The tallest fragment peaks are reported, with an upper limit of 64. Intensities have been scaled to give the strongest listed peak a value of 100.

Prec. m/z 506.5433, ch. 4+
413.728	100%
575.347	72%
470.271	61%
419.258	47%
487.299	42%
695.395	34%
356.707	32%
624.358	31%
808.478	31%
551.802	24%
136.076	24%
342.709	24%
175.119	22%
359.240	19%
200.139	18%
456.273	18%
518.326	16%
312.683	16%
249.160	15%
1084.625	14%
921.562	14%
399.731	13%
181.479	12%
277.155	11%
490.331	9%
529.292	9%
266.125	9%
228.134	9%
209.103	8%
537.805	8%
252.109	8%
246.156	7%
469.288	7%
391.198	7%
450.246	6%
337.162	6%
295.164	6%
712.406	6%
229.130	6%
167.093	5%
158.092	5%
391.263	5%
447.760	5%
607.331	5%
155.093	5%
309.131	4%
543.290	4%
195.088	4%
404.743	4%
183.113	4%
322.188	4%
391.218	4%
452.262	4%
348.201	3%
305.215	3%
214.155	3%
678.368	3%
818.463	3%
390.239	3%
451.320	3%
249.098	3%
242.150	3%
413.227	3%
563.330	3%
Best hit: [TMTpro]-NVGHNIYILAHQLAR
How sure: 99%
Also possible: -
PTMs: a TMTpro tag on the N-terminus | Theoretical neutral mass: 2022.1448 Da | Bonds covered: 14 of 14 | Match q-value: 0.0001 | Measured neutral mass: 2022.144 Da
Fragment annotation:
413.728	100% "b5^2"
575.347	72% "b3"
470.271	61% "b6^2"
419.258	47% "b1"
487.299	42% "y4"
695.395	34% "y6"
356.707	32% "b4^2"
624.358	31% "y5"
808.478	31% "y7"
551.802	24% "b7^2"
136.076	24% "Imm-Y"
342.709	24% "none"
175.119	22% "y1"
359.240	19% "y3"
200.139	18% "internal-NI-28"
456.273	18% "none"
518.326	16% "b2"
312.683	16% "y5^2"
249.160	15% "internal-IY-28"
1084.625	14% "y9"
921.562	14% "y8"
399.731	13% "none"
181.479	12% "none"
277.155	11% "internal-IY"
490.331	9% "a2"
529.292	9% "none"
266.125	9% "internal-HQ"
228.134	9% "internal-NI"
209.103	8% "internal-AH"
537.805	8% "none"
252.109	8% "internal-HN"
246.156	7% "y2"
469.288	7% "y4-18"
391.198	7% "internal-NIY"
450.246	6% "internal-LAHQ"
337.162	6% "internal-AHQ"
295.164	6% "none"
712.406	6% "b4"
229.130	6% "y2-17"
167.093	5% "internal-GH-28"
158.092	5% "y1-17"
391.263	5% "a1"
447.760	5% "none"
607.331	5% "y5-17"
155.093	5% "none"
309.131	4% "internal-GHN"
543.290	4% "b7-17^2"
195.088	4% "internal-GH"
404.743	4% "y7^2"
183.113	4% "none"
322.188	4% "internal-LAH"
391.218	4% "none"
452.262	4% "none"
348.201	3% "y6^2"
305.215	3% "intact tag"
214.155	3% "internal-QL-28"
678.368	3% "y6-17"
818.463	3% "none"
390.239	3% "internal-IYI"
451.320	3% "none"
249.098	3% "none"
242.150	3% "internal-QL"
413.227	3% "none"
563.330	3% "none"

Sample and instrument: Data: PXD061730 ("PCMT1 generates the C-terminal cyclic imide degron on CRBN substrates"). Species listed for the study: Homo sapiens and Mus musculus. Experimental condition: run type: fraction series; material: hippocampus; tmt channels: wild type and Crbn knockout mice (4 each); fraction: 14. Proteins were cut into peptides with trypsin. Fragmentation by HCD; spectra measured on Orbitrap Eclipse.